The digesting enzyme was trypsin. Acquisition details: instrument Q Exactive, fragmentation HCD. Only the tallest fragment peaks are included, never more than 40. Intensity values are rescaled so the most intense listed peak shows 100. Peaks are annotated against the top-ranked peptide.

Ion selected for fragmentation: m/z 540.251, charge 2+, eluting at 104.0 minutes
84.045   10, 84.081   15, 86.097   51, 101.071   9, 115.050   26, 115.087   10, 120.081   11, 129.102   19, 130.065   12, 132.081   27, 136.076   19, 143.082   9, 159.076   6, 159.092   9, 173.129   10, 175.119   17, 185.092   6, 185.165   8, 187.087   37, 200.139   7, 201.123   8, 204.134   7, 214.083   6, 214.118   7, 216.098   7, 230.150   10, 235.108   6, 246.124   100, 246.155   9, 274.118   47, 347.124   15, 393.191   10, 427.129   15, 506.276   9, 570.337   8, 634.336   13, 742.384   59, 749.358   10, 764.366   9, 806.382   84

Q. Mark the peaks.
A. 84.045 -> immonium Q-NH3 | 86.097 -> immonium L/I | 101.071 -> immonium Q | 159.092 -> immonium W | 175.119 -> y1 | 246.124 -> a2 | 246.155 -> y2 | 274.118 -> b2 | 393.191 -> y3 | 506.276 -> y4 | 570.337 -> y5-CH4SO | 634.336 -> y5 | 742.384 -> y7-CH4SO | 749.358 -> y6 | 806.382 -> y7

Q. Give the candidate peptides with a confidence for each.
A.
1. SWGDQLM(+15.99)AR (prob. 99%)